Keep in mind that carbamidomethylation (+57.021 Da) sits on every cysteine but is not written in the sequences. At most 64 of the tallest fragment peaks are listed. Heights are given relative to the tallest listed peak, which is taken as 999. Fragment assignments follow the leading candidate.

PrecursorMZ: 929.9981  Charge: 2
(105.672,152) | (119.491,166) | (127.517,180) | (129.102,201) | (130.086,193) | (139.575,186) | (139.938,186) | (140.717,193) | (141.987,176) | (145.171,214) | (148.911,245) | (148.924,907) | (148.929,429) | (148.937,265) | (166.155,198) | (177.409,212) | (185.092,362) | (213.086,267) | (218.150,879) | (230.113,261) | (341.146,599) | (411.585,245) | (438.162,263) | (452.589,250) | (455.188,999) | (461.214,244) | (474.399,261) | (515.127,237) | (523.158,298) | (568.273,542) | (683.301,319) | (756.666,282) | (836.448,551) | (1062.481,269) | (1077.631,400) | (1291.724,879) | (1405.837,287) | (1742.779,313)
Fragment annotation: 455.188 = b4 | 1291.724 = y12 | 218.150 = y2 | 341.146 = b3 | 836.448 = y8 | 568.273 = b5 | 1077.631 = y10 | 185.092 = a2 | 683.301 = b6 | 213.086 = b2 | 438.162 = b4-17 | 129.102 = y1-18 | 130.086 = y1-17
Proposed sequence: [Delta:H(2)C(2)]-DAQNIDVLKDTFAAIAK
How sure: fairly confident
Mods: an acetaldehyde adduct on the N-terminus
Calculated monoisotopic mass: 1857.9836 Da
Precursor error: -1.1 ppm
Explained intensity: 49%
Bond coverage: 8 of 16

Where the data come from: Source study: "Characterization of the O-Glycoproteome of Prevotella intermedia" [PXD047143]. organism=Prevotella intermedia ATCC 25611 = DSM 20706. Conditions of this sample: strain: ATCC 25611. Proteolytic enzyme: trypsin. MS/MS acquired on Orbitrap Fusion Lumos.